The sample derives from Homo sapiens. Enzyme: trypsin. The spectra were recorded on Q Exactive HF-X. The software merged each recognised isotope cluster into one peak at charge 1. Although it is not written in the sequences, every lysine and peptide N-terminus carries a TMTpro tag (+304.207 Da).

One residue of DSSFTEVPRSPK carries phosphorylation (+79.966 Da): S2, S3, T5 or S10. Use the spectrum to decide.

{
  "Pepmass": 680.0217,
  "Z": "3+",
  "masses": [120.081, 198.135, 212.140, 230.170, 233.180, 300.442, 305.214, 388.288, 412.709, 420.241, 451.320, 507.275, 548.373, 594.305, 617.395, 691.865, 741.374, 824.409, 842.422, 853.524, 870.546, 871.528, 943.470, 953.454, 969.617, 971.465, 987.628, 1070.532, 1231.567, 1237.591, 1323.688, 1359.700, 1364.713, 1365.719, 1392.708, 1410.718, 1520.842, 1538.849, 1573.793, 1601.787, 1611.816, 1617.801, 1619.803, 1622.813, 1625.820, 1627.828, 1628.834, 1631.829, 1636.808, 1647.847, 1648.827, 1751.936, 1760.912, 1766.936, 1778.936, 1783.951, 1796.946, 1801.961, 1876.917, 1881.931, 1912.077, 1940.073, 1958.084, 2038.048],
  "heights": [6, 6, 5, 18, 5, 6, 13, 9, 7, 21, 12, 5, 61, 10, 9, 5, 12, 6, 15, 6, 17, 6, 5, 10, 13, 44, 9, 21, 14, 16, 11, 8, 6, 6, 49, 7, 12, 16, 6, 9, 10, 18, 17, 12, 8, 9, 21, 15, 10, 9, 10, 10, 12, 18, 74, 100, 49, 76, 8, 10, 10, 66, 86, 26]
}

What is seen for b5 at 842.422, b6 at 971.465 and b7 at 1070.532 fits S10 and does not fit T5. The site that agrees with b5 at 842.422, b6 at 971.465 and b7 at 1070.532 is S10 and not S3. Evidence: b5 at 842.422, b6 at 971.465 and b7 at 1070.532. Fits S10. Does not fit S2. The site is S10, that is, DSSFTEVPRS(ph)PK.

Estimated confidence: 99%
Peak annotations: 120.081: imm F | 305.214: cleaved tag | 420.241: b1 | 451.320: y1 | 507.275: b2 | 548.373: y2 | 594.305: b3 | 617.395: y3-H3PO4 | 741.374: b4 | 824.409: b5-H2O | 842.422: b5 | 870.546: y5-H3PO4 | 943.470: a6 | 953.454: b6-H2O | 969.617: y6-H3PO4 | 971.465: b6 | 1070.532: b7 | 1323.688: b9 | 1392.708: b10-H3PO4 | 1520.842: y11-H3PO4 | 1601.787: y11-NH3 | 2038.048: prec